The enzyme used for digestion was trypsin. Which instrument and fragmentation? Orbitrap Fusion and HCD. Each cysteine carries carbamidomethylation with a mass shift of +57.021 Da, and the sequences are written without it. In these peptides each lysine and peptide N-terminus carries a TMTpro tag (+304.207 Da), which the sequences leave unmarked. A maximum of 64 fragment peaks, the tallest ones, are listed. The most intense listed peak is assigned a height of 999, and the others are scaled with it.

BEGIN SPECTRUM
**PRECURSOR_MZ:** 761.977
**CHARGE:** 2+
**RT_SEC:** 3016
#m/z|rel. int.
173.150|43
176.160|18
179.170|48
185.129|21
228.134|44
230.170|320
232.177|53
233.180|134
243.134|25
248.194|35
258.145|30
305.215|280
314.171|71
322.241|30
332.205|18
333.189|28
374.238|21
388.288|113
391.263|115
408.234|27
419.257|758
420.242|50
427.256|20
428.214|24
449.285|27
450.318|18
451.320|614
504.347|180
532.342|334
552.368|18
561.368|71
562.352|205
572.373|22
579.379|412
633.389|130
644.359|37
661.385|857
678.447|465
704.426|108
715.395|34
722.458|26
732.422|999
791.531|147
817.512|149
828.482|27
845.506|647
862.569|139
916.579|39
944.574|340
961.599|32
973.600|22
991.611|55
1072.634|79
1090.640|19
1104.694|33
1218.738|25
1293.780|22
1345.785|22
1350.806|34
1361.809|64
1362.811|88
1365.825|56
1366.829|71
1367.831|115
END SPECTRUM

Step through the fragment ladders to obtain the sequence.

The precursor at m/z 761.977, charge 2+, has a neutral mass of 1521.939 Da.

Starting from water plus a proton (19.018), the y series reads from the C-terminus:
y1 451.320: +432.302 = K(+304.21)
y2 579.379: +128.059 = Q
y3 678.447: +99.068 = V
y4 791.531: +113.084 = L/I
y5 862.569: +71.038 = A
y6 991.611: +129.042 = E
y7 1104.694: +113.083 = L/I
Difference between MH+ and the last y ion: 418.25 = N with the terminal +304.21

Reading from the N-terminal end, the b series starts at a proton (1.007):
b1 419.257: +418.250 = N with the terminal +304.21
b2 532.342: +113.085 = L/I
b3 661.385: +129.043 = E
b4 732.422: +71.037 = A
b5 845.506: +113.084 = L/I
b6 944.574: +99.068 = V
b7 1072.634: +128.060 = Q
What is left from the last b ion to MH+ less water: 432.30 = K(+304.21)

Assigned peptide NLEAIVQK, theoretical mass 1521.938 Da. The masses do not tell L from I, so that choice is not read from the ladders.

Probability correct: 0.99
Fragment annotation:
ion	m/z
y1	451.32
y2	579.38
y3	678.45
y4	791.53
y5	862.57
y6	991.61
y7	1104.69
b1	419.26
b2	532.34
b3	661.39
b4	732.42
b5	845.51
b6	944.57
b7	1072.63
y2-H2O	561.37
y2-NH3	562.35
y6-H2O	973.60
b3-NH3	644.36
b4-NH3	715.40
b5-NH3	828.48
a1	391.26
a2	504.35
a3	633.39
a4	704.43
a5	817.51
a6	916.58
internal AI	185.13
internal VQ	228.13
internal LE	243.13
internal LEA	314.17
internal LEAI	427.26
intact tag	305.22